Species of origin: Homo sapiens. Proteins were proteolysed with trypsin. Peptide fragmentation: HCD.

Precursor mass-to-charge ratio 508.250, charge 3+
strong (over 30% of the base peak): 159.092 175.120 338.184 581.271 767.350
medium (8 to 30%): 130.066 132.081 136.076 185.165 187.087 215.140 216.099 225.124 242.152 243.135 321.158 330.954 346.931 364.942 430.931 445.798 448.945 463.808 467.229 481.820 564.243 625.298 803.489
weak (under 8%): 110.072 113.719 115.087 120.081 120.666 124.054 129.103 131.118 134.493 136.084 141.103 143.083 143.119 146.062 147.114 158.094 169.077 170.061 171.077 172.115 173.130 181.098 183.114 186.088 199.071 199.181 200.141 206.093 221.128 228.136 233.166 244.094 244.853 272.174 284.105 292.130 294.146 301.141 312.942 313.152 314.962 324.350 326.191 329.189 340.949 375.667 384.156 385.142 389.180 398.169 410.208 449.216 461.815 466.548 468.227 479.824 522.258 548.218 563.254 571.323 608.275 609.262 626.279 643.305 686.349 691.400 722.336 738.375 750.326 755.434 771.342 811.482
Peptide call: LQAN(+0.98)TNLWNEYR
Assignment confidence: 0.50
Also possible: LQANTN(+0.98)LWNEYR [0.45]
Source protein: EPM2A-interacting protein 1 (EPM2AIP1, Q7L775); Species: Homo sapiens
Assigned peaks (best match): 581.27: y4; 159.09: imm(W); 338.18: y2; 767.35: y5; 175.12: y1; 564.24: y4-NH3; 467.23: y3; 136.08: imm(Y); 242.15: b2; 625.30: b6-H2O; 321.16: y2-NH3; 216.10: TN internal; 225.12: b2-NH3; 449.22: y3-H2O; 626.28: b6-NH3; 158.09: y1-NH3; 750.33: y5-NH3; 643.31: b6; 738.38: b7-H2O; 563.25: y4-H2O; 228.14: NL internal; 244.09: NE internal; 410.21: b4-H2O; 375.67: y5-NH3++; 200.14: NL-CO internal